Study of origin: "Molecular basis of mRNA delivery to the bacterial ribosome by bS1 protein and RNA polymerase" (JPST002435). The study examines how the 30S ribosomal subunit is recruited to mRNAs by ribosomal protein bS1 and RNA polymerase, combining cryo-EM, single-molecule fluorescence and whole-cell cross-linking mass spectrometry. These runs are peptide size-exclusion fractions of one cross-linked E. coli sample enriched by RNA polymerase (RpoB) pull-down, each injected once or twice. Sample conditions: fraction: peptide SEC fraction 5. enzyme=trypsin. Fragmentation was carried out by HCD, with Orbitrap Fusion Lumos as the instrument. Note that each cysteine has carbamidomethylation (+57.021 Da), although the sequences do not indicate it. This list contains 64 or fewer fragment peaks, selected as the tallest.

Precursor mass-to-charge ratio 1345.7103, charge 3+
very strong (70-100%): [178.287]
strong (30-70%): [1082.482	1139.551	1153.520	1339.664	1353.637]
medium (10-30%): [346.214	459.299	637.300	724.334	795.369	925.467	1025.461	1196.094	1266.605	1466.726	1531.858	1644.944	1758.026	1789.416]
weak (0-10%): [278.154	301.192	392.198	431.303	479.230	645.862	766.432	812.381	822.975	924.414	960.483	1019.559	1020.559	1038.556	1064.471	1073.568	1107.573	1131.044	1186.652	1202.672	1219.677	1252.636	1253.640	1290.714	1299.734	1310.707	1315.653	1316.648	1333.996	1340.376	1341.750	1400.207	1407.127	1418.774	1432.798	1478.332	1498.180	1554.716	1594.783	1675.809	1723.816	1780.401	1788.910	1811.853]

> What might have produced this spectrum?
VVFIPNYSVSLAQLIIPAADLSEQISLAGTEASGTSNMK
Estimated confidence: 99%
Alternatives: n/a

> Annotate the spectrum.
- 278.15: y2
- 392.20: y3
- 479.23: y4
- 637.30: y6
- 724.33: y7
- 795.37: y8
- 924.41: y9
- 1025.46: y10
- 1082.48: y11
- 1153.52: y12
- 1266.61: y13
- 1353.64: y14
- 1466.73: y15
- 1594.78: y16
- 1723.82: y17
- 1139.55: y23²⁺
- 1196.09: y24²⁺
- 1252.64: y25²⁺
- 1788.91: y35²⁺
- 346.21: b3
- 459.30: b4
- 1019.56: b9
- 1219.68: b11
- 1290.71: b12
- 1418.77: b13
- 1531.86: b14
- 1644.94: b15
- 1758.03: b16
- 1064.47: y11-H2O
- 1131.04: y23-NH3²⁺
- 1400.21: y28-NH3²⁺
- 1780.40: y35-NH3²⁺
- 431.30: a4
- 1020.56: b9 iso1
- 1789.42: y35²⁺ iso1

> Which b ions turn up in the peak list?
b3, b4, b9, b11, b12, b13, b14, b15 and b16.

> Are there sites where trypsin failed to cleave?
None present.